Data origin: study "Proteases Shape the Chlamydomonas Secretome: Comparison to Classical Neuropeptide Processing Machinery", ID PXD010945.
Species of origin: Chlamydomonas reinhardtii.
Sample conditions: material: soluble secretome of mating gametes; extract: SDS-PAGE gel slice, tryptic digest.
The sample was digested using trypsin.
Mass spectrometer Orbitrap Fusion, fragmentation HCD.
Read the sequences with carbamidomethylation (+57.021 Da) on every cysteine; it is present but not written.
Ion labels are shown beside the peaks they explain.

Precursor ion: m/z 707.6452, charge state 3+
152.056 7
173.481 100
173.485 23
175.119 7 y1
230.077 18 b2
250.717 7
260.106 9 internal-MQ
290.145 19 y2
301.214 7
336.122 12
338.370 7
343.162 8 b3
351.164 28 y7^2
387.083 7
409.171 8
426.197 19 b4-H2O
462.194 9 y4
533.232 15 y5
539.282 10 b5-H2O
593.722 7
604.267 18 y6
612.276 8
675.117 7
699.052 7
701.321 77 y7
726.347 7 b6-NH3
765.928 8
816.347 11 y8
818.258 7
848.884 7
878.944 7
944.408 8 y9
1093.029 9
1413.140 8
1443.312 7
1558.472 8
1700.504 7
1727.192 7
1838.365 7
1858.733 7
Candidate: DNLTLWTSDMQDPAAGDDR
Match confidence: 0.99
Calculated monoisotopic mass: 2119.9117 Da
Mass error: +1.0 ppm
Cleavages seen: 10 of 18
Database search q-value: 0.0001
Protein: 14-3-3-like protein (P52908)
Protein positions: 229-247
Neutral mass: 2119.914 Da